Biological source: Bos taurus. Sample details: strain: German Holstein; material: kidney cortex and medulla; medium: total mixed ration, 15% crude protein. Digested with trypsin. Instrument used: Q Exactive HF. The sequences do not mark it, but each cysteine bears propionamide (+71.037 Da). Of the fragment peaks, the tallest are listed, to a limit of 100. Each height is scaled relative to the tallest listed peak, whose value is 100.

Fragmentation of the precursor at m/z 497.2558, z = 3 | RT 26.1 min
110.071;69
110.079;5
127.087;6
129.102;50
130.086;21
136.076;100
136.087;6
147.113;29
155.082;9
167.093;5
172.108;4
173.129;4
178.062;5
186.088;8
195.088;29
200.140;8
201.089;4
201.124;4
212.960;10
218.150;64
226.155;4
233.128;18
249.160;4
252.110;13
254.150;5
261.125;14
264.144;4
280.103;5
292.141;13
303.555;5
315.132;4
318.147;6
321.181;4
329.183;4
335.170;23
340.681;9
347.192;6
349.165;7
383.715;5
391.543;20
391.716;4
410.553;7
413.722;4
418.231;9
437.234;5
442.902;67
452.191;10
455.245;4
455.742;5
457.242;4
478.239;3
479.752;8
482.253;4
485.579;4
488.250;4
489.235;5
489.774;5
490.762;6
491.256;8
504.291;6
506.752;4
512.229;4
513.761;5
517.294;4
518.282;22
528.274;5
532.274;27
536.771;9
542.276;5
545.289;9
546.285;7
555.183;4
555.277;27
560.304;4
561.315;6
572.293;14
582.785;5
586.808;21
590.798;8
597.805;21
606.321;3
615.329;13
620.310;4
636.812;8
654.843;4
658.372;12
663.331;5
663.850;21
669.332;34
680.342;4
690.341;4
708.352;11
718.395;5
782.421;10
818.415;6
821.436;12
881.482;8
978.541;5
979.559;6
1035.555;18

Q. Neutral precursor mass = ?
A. Subtract 1.00728 from the m/z and multiply the result by 3: 1488.746 Da.

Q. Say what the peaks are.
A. imm Y = 136.076, imm H = 110.071, y13+++ = 442.902, y2 = 218.150, y1-H2O = 129.102, y6 = 669.332, GH internal = 195.088, y1 = 147.113, y5 = 532.274, y6++ = 335.170, y10++ = 518.282, y1-NH3 = 130.086, y13++ = 663.850, y11++ = 586.808, y11+++ = 391.543, a2 = 233.128, y10 = 1035.555, b11++ = 572.293, b2 = 261.125, y12++ = 615.329, HN internal = 252.110, PGH internal = 292.141, b8 = 821.436, b7 = 708.352, HNAE internal = 452.191, y7 = 782.421, PG internal = 155.082, y4 = 418.231, b10++ = 536.771, PGHGPV internal = 545.289, b12++ = 636.812, y8 = 881.482, y2-H2O = 200.140, parent-H2O+++ = 491.256, NA internal = 186.088, b9++ = 479.752, y12+++ = 410.553, PGHG internal = 349.165, PG-CO internal = 127.087, b3 = 318.147, y3 = 347.192, PVIHN internal = 561.315, y9 = 978.541, GPV internal = 254.150, y9++ = 489.774, GH-CO internal = 167.093, b13-H2O++ = 663.331, b7-H2O = 690.341, b5 = 512.229, y13-H2O++ = 654.843, y3-H2O = 329.183, y7++ = 391.716, AE internal = 201.089, NAE internal = 315.132, y2-NH3 = 201.124, y12-H2O++ = 606.321

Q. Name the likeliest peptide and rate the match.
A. YPGHGPVIHNAEAK 99%